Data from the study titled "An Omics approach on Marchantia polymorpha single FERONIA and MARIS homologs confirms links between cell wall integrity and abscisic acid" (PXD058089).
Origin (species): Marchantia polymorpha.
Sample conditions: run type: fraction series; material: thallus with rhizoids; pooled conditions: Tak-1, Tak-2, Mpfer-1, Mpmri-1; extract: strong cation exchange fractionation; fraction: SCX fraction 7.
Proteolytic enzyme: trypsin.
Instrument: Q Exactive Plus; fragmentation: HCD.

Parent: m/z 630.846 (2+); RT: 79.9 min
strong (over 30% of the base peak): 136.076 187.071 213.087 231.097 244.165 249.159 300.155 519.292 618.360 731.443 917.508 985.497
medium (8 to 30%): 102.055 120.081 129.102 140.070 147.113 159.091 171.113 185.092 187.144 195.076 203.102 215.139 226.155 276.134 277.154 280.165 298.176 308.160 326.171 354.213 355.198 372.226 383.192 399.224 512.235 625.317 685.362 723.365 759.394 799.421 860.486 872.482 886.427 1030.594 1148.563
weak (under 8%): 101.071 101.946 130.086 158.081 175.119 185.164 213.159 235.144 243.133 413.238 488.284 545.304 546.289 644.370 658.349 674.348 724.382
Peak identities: 147.113 (y1); 244.165 (y2); 372.226 (y3); 519.292 (y4); 618.360 (y5); 731.443 (y6); 860.486 (y7); 917.508 (y8); 1030.594 (y9); 231.097 (b2); 129.102 (y1-H2O); 130.086 (y1-NH3); 226.155 (y2-H2O); 354.213 (y3-H2O); 355.198 (y3-NH3); 213.087 (b2-H2O); 326.171 (b3-H2O); 383.192 (b4-H2O); 512.235 (b5-H2O); 625.317 (b6-H2O); 724.382 (b7-H2O); 102.055 (a1); 203.102 (a2); 171.113 (internal-IG); 185.164 (internal-LV-CO); 187.071 (internal-GE); 187.144 (internal-TI-CO); 213.159 (internal-LV); 215.139 (internal-TI); 243.133 (internal-EL); 276.134 (internal-FQ); 300.155 (internal-IGE); 399.224 (internal-GELV); 413.238 (internal-IGEL); 488.284 (internal-LVFQ); 101.071 (imm. Q); 120.081 (imm. F)
Candidate: ETIGELVFQPK
Confidence: 0.99
Theoretical neutral mass: 1259.6762 Da; Share of listed intensity explained: 70%; Bond coverage: 9 of 10; Source protein: SAP domain-containing protein (AXG93_4324s1300, A0A176W175); Residues: 712-722